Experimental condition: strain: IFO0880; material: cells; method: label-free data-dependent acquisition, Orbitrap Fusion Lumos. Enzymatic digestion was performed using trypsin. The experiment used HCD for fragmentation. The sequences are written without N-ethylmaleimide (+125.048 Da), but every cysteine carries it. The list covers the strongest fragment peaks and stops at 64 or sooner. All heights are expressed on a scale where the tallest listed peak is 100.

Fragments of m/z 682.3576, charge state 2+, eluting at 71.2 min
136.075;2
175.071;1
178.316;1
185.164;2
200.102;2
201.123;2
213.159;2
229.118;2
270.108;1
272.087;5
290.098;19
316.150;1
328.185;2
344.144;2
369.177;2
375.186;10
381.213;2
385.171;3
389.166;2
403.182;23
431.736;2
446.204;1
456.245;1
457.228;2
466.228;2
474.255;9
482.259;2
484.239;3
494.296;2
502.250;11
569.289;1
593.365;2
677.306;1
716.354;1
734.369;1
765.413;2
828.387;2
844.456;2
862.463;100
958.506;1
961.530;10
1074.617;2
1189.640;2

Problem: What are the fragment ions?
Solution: 381.213 (y3 +SFK); 494.296 (y4 +I); 593.365 (y5 +V); 765.413 (y7 +GD); 862.463 (y8 +P); 431.736 (y8++); 961.530 (y9 +V); 1074.617 (y10 +L); 1189.640 (y11 +D); 175.071 (b2 +SS); 290.098 (b3 +D); 403.182 (b4 +L); 502.250 (b5 +V); 844.456 (y8-H2O); 272.087 (b3-H2O); 385.171 (b4-H2O); 484.239 (b5-H2O); 375.186 (a4); 474.255 (a5); 185.164 (internal LV-CO); 201.123 (internal IS); 213.159 (internal LV); 229.118 (internal DL); 270.108 (internal PGD); 316.150 (internal SDL); 328.185 (internal DLV); 369.177 (internal VPGD); 482.259 (internal PGDVI); 569.289 (internal PGDVIS)

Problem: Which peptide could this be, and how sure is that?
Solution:
- SSDLVPGDVISFK: confident

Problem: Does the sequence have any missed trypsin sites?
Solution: No missed sites.

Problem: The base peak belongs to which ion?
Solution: m/z 862.463, ion y8, the last 8 residues (PGDVISFK), charge 1+.